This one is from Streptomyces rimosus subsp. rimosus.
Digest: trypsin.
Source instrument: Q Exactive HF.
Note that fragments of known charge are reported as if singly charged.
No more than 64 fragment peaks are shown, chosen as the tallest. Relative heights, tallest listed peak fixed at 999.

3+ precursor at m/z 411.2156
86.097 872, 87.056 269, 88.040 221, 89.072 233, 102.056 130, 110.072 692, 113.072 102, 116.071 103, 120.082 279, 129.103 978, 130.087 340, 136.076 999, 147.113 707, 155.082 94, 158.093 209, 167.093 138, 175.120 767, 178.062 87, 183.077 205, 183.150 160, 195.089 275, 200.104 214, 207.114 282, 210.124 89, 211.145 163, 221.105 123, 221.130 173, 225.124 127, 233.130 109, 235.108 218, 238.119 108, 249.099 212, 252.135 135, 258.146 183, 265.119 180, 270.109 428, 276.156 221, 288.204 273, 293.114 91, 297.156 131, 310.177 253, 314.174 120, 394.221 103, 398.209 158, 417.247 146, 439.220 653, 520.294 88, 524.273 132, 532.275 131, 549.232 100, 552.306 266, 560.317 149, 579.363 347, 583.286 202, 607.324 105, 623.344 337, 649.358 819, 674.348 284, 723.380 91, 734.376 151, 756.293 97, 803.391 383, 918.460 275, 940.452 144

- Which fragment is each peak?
  m/z 86.097: imm. L/I
m/z 87.056: a1
m/z 88.040: imm. D
m/z 102.056: imm. E
m/z 129.103: y1-H2O
m/z 130.087: y1-NH3
m/z 136.076: imm. Y
m/z 147.113: y1
m/z 158.093: a2
m/z 258.146: y2-H2O
m/z 270.109: int. PGD
m/z 276.156: y2
m/z 297.156: b3-NH3
m/z 439.220: y3
m/z 552.306: y4
m/z 583.286: b6
m/z 649.358: y5
m/z 803.391: y7-H2O
m/z 918.460: y8

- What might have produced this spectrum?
  NAKPGDPLYEK
Match confidence: 0.99

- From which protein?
  phospholipase C (plcN1, A0ABY3YUT3), residues 266 to 276.

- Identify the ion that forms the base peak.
  At m/z 136.076 the ion is imm. Y, which denotes the immonium ion of tyrosine.